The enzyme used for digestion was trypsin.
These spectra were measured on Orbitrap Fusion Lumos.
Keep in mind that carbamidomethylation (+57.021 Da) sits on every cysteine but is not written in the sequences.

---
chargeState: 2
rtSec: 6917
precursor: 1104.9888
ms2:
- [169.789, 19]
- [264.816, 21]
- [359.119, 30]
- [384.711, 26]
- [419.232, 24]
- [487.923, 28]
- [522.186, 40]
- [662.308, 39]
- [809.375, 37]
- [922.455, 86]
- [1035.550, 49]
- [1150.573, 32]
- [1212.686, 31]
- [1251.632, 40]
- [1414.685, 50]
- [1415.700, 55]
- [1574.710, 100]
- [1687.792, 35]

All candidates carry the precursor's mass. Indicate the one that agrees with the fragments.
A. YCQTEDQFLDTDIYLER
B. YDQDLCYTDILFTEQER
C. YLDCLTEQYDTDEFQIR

(B)
Number of matched b and y ions: 0 for A, 10 for B and 0 for C.

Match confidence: almost certain
Peak labels: int. DQD (359.119); b4 (522.186); y5 (662.308); y6 (809.375); y7 (922.455); y8 (1035.550); y9 (1150.573); y10 (1251.632); y11 (1414.685); y11 iso1 (1415.700); y12 (1574.710); y13 (1687.792)